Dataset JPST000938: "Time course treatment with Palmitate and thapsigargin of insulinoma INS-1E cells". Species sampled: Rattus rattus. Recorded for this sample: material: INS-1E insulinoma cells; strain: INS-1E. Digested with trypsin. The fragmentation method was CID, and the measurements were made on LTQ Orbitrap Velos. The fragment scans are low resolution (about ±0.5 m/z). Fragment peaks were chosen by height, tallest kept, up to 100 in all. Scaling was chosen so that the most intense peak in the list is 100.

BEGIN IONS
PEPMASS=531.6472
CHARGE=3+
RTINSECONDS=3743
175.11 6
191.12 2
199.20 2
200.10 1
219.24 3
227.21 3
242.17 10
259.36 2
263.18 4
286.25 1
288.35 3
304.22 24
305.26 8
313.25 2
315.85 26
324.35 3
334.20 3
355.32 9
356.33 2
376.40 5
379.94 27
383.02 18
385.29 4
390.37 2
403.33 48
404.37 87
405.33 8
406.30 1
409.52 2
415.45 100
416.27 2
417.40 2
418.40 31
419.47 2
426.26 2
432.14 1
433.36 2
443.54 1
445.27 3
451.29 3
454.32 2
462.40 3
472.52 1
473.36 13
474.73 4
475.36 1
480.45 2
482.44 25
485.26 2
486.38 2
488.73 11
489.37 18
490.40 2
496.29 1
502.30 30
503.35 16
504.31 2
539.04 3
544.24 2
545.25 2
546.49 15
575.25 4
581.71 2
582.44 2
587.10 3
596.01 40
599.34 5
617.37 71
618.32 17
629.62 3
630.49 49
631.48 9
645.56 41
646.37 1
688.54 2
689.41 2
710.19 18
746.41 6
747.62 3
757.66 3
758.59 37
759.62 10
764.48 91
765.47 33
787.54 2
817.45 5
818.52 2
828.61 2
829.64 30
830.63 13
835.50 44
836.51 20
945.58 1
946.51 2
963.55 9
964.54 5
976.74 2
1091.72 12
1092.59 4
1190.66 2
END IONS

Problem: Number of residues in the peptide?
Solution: 11 residues.

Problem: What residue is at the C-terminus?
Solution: That is arginine (R).

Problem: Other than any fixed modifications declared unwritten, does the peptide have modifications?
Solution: The answer is yes: an iTRAQ 8-plex tag on the N-terminus.

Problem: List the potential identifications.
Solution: (itraq8)-VLLQAFDVVER 99%

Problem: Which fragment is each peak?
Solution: b5^2 at 415.45 | y6 at 764.48 | b1 at 404.37 | y5 at 617.37 | b3 at 630.49 | y3 at 403.33 | y7 at 835.50 | b9^2 at 645.56 | b8^2 at 596.01 | b4 at 758.59 | y6 M+1 at 765.47 | y7^2 at 418.40 | b5 at 829.64 | y4 at 502.30 | b4^2 at 379.94 | b3^2 at 315.85 | y8^2 at 482.44 | y2 at 304.22 | y7 M+1 at 836.51 | y6^2 at 383.02 | b10^2 at 710.19 | y5 M+1 at 618.32 | b7^2 at 546.49 | y8-H2O^2 at 473.36 | b5 M+1 at 830.63 | b7 at 1091.72 | b6^2 at 488.73 | b4 M+1 at 759.62 | y8 at 963.55 | b3 M+1 at 631.48 | b1 M+1 at 405.33 | y1 at 175.11 | y6-H2O at 746.41 | y5-H2O at 599.34 | y8 M+1 at 964.54 | a1 at 376.40 | y7-H2O at 817.45 | b7 M+1 at 1092.59 | y3-H2O at 385.29 | y9^2 at 539.04 | b8 at 1190.66 | y7-H2O M+1 at 818.52

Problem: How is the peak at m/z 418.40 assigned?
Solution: The signal at m/z 418.40 corresponds to y7^2, namely the last 7 residues (AFDVVER), charge 2+.

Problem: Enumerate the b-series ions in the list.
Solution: b1, b3, b4, b5, b6, b7, b8, b9 and b10.

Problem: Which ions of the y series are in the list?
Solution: y1, y2, y3, y4, y5, y6, y7, y8 and y9.

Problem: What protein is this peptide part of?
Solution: TGF-beta activated kinase 1/MAP3K7 binding protein 1 (Tab1, A0A0U1RRU5, Rattus norvegicus), residues 156 to 166.